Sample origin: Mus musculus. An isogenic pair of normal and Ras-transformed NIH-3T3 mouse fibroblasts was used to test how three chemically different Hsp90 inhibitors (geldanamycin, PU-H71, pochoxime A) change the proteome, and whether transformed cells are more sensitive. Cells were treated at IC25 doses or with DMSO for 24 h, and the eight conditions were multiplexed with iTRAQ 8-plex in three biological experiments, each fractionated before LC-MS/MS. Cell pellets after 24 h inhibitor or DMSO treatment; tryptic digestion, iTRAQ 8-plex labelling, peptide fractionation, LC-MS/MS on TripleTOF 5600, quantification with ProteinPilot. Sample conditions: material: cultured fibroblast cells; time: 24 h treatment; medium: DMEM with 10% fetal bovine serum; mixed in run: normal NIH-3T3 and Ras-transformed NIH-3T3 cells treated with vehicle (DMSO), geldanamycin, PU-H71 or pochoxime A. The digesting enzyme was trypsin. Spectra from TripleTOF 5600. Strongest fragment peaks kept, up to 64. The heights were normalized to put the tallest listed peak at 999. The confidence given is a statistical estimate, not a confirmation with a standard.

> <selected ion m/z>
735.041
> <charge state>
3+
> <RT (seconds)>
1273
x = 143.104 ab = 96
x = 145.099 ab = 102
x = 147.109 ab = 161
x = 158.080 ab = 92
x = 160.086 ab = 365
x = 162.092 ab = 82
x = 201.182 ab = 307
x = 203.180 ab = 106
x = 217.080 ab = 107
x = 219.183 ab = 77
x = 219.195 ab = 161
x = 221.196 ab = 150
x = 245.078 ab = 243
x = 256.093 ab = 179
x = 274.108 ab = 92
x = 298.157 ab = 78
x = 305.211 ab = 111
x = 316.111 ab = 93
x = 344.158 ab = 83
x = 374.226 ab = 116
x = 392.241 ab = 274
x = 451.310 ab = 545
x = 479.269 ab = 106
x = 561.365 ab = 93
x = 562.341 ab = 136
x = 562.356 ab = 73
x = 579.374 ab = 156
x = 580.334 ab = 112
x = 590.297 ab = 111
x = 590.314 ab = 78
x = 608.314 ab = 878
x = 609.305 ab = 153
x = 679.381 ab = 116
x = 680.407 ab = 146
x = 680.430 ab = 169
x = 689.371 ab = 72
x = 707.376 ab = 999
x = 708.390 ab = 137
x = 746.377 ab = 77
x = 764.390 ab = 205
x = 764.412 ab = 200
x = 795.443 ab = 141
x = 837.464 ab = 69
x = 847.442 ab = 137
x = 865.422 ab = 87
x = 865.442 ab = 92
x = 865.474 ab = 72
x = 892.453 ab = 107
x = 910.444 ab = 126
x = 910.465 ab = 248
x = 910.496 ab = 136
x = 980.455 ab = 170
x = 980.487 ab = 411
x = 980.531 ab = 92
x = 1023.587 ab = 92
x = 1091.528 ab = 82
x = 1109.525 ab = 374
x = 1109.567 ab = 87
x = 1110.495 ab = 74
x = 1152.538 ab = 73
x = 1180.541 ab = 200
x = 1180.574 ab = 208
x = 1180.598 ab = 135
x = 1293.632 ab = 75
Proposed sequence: [iTRAQ8plex]-SSEVGTDEALDDTQK[iTRAQ8plex]
Posterior probability: 99%
Mods: an iTRAQ 8-plex tag on the N-terminus and an iTRAQ 8-plex tag on K15
Chemical formula: C77[13C]14H151N23[15N]2O37
Monoisotopic mass: 2202.1113 Da
Matched intensity: 54%
Backbone bonds with an ion: 14 of 14
Protein: STE20-like serine/threonine-protein kinase (Slk, O54988)
Protein's organism: Mus musculus
Explained peaks: 217.08: internal-SE, 305.21: cleaved tag, 316.11: internal-DEA, 392.24: b1, 451.31: y1, 479.27: b2, 562.36: y2-17, 579.37: y2, 580.33: a3, 590.31: b3-18, 608.31: b3, 680.43: y3, 689.37: b4-18, 707.38: b4, 746.38: b5-18, 764.41: b5, 795.44: y4, 847.44: b6-18, 865.44: b6, 892.45: y5-18, 910.47: y5, 980.49: b7, 1091.53: b8-18, 1109.53: b8, 1180.57: b9, 1293.63: b10